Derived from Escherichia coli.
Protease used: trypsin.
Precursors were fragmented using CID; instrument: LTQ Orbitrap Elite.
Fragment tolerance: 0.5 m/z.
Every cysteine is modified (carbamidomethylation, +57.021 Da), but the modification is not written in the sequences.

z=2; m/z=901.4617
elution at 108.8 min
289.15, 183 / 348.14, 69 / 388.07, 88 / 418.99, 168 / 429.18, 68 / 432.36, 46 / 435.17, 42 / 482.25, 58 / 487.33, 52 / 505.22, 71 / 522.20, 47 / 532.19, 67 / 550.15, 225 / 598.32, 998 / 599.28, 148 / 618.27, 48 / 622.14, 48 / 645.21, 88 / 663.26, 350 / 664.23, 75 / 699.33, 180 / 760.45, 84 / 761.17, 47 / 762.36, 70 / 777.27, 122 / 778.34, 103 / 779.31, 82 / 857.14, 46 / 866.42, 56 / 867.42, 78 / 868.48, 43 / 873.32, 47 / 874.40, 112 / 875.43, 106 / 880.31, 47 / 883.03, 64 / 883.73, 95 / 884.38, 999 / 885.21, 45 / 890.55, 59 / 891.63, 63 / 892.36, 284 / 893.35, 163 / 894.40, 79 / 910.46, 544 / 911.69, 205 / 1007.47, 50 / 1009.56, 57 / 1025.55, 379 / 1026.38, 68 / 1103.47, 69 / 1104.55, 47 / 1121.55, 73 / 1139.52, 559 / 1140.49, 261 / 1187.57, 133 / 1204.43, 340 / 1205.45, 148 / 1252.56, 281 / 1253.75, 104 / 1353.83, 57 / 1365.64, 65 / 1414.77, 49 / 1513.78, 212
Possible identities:
1) DYSALLNDPNTPLVNR: very high, 99%
Modifications: none | Formula: C78H124N22O27 | Calculated mass: 1800.9006 Da | Error: +4.6 ppm | Matched intensity: 64% | Backbone bonds with an ion: 10 of 15 | Residues whose order the peaks leave open: D1-Y2, S3-A4, P9-N10, P12-L13, N15-R16
Peaks accounted for: 598.32 = y5 | 1139.52 = y10 | 910.46 = y8 | 1025.55 = y9 | 663.26 = b6 | 1204.43 = b11 | 1252.56 = y11 | 1140.49 = y10 M+1 | 550.15 = b5 | 1513.78 = b14 | 289.15 = y2 | 699.33 = y6 | 418.99 = b4-H2O | 1205.45 = b11 M+1 | 599.28 = y5 M+1 | 777.27 = b7 | 874.40 = b8-H2O | 1253.75 = y11 M+1 | 645.21 = b6-H2O | 388.07 = y3 | 664.23 = b6 M+1 | 1121.55 = y10-H2O | 762.36 = y14²⁺ | 348.14 = b3-H2O | 1103.47 = b10 | 1026.38 = y9 M+1 | 532.19 = b5-H2O | 1365.64 = y12 | 1007.47 = y9-H2O | 1414.77 = b13 | 522.20 = a5 | 1104.55 = b10 M+1